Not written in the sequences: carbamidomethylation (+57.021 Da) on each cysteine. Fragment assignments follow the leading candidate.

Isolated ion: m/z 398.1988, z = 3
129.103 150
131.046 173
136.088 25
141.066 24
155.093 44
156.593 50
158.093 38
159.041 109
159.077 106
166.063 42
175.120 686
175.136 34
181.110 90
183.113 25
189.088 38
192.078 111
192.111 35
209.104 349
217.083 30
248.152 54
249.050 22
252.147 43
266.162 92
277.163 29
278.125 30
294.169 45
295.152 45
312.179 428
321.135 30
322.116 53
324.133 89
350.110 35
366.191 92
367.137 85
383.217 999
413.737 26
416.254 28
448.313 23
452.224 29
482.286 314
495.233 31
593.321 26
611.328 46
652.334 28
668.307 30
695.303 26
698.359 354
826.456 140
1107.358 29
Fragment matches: 175.120 = y_1 +R, 312.179 = y_2 +H, 156.593 = y_2++, 383.217 = y_3 +A, 192.111 = y_3++, 482.286 = y_4 +V, 611.328 = y_5 +E, 698.359 = y_6 +S, 826.456 = y_7 +K, 159.041 = b_1 +[Carbamyl]-D, 367.137 = b_3 +AH, 495.233 = b_4 +K, 158.093 = y_1-NH3, 294.169 = y_2-H2O, 295.152 = y_2-NH3, 366.191 = y_3-NH3, 593.321 = y_5-H2O, 131.046 = a_1, 181.110 = internal AH-CO, 189.088 = internal SE-CO, 209.104 = internal AH, 217.083 = internal SE, 266.162 = internal HK
Rank 1: [Carbamyl]-DAHKSEVAHR
Certainty: 0.90
Molecular formula: C48H77N19O17; Precursor mass error: +0.1 ppm; Backbone bonds with an ion: 8 of 9; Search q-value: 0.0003; Residues the ladder does not order: A2-H3

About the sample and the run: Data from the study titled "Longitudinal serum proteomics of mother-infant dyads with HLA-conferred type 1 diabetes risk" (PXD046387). The sample was taken from Homo sapiens. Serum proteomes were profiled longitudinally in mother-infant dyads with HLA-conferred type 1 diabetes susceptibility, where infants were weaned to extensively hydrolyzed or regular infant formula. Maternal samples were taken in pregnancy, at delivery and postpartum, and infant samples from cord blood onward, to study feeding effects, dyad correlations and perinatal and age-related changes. Sample details: material: serum; clinical group: HLA-conferred type 1 diabetes risk. The digesting enzyme was trypsin. Fragmentation by HCD; spectra measured on Q Exactive HF.